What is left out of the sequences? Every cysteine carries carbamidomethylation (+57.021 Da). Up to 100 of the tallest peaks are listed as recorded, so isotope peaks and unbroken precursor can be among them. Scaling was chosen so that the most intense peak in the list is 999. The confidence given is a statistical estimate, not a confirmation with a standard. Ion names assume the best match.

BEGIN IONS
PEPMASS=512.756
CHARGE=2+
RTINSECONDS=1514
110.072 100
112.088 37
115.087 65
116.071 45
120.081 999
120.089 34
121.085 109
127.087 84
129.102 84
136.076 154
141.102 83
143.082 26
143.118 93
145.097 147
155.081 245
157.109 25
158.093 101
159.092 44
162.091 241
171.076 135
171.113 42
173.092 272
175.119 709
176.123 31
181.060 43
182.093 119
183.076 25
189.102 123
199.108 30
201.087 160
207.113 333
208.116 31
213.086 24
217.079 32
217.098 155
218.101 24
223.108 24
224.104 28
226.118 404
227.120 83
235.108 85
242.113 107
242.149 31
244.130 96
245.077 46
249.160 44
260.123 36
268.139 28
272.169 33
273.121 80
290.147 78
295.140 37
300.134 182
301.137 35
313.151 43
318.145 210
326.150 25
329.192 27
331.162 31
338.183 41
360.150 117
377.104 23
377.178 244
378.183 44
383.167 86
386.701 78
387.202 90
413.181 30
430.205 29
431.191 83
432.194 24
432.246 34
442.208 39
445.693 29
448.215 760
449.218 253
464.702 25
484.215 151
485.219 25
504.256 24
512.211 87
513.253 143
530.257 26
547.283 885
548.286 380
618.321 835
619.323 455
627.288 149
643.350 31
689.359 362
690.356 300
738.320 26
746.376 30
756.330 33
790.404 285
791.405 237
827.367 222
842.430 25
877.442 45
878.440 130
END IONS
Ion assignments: 175.119 = y1, 290.147 = y2, 377.178 = y3, 448.215 = y4, 547.283 = y5, 618.321 = y6, 689.359 = y7, 790.404 = y8, 877.442 = y9, 235.108 = b2, 157.109 = y1-H2O, 158.093 = y1-NH3, 273.121 = y2-NH3, 360.150 = y3-NH3, 430.205 = y4-H2O, 431.191 = y4-NH3, 530.257 = y5-NH3, 386.701 = y8-H2O++, 217.098 = b2-H2O, 318.145 = b3-H2O, 207.113 = a2, 115.087 = internal-AA-CO, 143.082 = internal-AA, 143.118 = internal-AV-CO, 145.097 = internal-TA-CO, 155.081 = internal-TA-H2O, 171.113 = internal-AV, 173.092 = internal-TA, 226.118 = internal-TAA-H2O, 242.113 = internal-STA-H2O, 242.149 = internal-AAV, 244.130 = internal-TAA, 260.123 = internal-STA, 331.162 = internal-STAA, 112.088 = Imm-R-NH3, 120.081 = Imm-F, 121.085 = Imm-F M+1, 176.123 = y1 M+1, 208.116 = a2 M+1, 218.101 = b2-H2O M+1, 227.120 = internal-TAA-H2O M+1, 378.183 = y3 M+1, 432.194 = y4-NH3 M+1, 449.218 = y4 M+1, 548.286 = y5 M+1, 619.323 = y6 M+1, 690.356 = y7 M+1, 791.405 = y8 M+1
Matches:
* FSTAAVASDR (confidence 0.99)
Modifications: none
Chemical formula: C43H69N13O16
Cleavages seen: 9 of 9
Source protein: Tubulointerstitial nephritis antigen-like (TINAGL1, Q9GZM7)
Location: 232-241
Taxon: Homo sapiens
Measured neutral mass: 1023.497 Da

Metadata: Sample from Homo sapiens. Method used for fragmentation: HCD.